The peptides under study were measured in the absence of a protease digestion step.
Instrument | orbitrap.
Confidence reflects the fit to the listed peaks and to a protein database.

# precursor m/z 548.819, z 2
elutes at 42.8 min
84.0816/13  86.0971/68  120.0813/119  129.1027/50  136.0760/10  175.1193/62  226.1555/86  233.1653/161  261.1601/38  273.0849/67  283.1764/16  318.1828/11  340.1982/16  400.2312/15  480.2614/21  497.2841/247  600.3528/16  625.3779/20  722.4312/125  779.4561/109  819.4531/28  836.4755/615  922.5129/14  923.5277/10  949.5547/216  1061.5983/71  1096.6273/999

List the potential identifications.
FLGGPKPPQR (99%)

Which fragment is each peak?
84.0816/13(imm. K-NH3)  86.0971/68(imm. L/I)  120.0813/119(imm. F)  129.1027/50(unassigned)  136.0760/10(unassigned)  175.1193/62(y1+)  226.1555/86(internal-PK)  233.1653/161(a2+)  261.1601/38(b2+)  273.0849/67(unassigned)  283.1764/16(internal-GPK)  318.1828/11(b3+)  340.1982/16(b7-H2O++)  400.2312/15(y3+)  480.2614/21(y4-NH3+)  497.2841/247(y4+)  600.3528/16(b6+)  625.3779/20(y5+)  722.4312/125(y6+)  779.4561/109(y7+)  819.4531/28(y8-NH3+)  836.4755/615(y8+)  922.5129/14(b9+)  923.5277/10(unassigned)  949.5547/216(y9+)  1061.5983/71(unassigned)  1096.6273/999(p+)